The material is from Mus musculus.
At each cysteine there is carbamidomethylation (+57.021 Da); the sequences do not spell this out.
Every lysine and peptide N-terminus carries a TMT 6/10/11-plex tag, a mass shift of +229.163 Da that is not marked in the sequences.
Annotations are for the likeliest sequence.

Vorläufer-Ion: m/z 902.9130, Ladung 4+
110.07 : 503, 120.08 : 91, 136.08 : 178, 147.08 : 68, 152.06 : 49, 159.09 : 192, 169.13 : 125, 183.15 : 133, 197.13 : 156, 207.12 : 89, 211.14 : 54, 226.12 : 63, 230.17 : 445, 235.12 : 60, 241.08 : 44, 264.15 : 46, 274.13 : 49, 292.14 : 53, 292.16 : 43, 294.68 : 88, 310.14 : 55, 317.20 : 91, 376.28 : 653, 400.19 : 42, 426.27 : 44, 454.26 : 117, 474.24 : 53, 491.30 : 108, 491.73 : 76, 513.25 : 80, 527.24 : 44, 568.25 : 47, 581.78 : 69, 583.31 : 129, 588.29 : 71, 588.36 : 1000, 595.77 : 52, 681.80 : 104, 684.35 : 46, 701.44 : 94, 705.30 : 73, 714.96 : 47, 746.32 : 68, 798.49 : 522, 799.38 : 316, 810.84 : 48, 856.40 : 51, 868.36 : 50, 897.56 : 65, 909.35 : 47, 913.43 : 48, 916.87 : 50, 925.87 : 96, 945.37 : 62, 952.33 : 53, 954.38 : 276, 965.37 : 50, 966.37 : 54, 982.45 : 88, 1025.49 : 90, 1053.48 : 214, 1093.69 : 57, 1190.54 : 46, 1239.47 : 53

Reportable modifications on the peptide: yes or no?
Reportable modification: yes; phosphorylation on S8.

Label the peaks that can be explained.
y1 +K	376.28
y2 +D	491.30
y3 +P	588.36
y3^2+	294.68
y4 +L	701.44
y5 +P	798.49
y6 +V	897.56
y8 +PV	1093.69
b1 +S	317.20
b2 +H	454.26
b3 +E	583.31
b3^2+	292.16
b4 +T	684.35
b5 +D	799.38
b5^2+	400.19
b6 +G	856.40
b7 +G	913.43
b8-H3PO4	982.45
b8-H3PO4^2+	491.73
b9-H3PO4	1053.48
b9-H3PO4^2+	527.24
b10-H3PO4	1190.54
b10-H3PO4^2+	595.77
b12-H3PO4^2+	681.80
b13-H3PO4^2+	746.32
b14-H3PO4^2+	810.84
b15-H3PO4^2+	868.36
b16-H3PO4^2+	925.87
b17-H3PO4^2+	954.38
a2	426.27
int(PV-CO)	169.13
int(PL-CO)	183.15
int(PV)	197.13
int(PH-CO)	207.12
int(PL)	211.14
int(PH)	235.12
int(GPH)	292.14
Imm-H	110.07
Imm-F	120.08
intact tag	230.17

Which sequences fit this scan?
SHETDGGS[+79.9663]AHGDEEDDGPHFEPVVPLPDK
Certainty: very high, 99%

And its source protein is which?
E3 SUMO-protein ligase RanBP2 (Ranbp2, Q9ERU9), residues 1147 to 1175.

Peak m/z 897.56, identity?
At m/z 897.56 the ion is y6, which denotes the last 6 residues (VPLPDK), charge 1+.